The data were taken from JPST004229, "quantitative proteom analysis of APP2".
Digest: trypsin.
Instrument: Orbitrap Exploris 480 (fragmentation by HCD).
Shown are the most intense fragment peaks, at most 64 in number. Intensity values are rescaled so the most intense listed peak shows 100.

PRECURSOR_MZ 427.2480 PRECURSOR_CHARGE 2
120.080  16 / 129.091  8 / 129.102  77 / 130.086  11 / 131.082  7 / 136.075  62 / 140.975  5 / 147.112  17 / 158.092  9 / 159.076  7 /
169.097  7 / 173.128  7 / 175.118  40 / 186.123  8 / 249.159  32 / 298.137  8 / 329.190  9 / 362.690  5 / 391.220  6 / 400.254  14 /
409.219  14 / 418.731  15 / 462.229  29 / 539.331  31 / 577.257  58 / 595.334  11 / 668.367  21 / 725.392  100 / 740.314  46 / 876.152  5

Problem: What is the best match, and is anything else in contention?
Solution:
* KGELPPGR, 0.99

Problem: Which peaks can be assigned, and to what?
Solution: 725.392 is y7, 175.118 is y1, 539.331 is y5, 668.367 is y6, 418.731 is parent-NH3 2+, 409.219 is y4-NH3, 329.190 is y3, 158.092 is y1-NH3, 186.123 is b2, 298.137 is b3-NH3, 169.097 is b2-NH3

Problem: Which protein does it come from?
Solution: Membrane-associated protein VIPP1, chloroplastic (VIPP1, O80796), residues 293 to 300 (shared; other genes: 4).

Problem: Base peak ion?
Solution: m/z 725.392 is labelled y7, which refers to the last 7 residues (GELPPGR), charge 1+.

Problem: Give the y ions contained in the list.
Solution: y1, y3, y5, y6 and y7.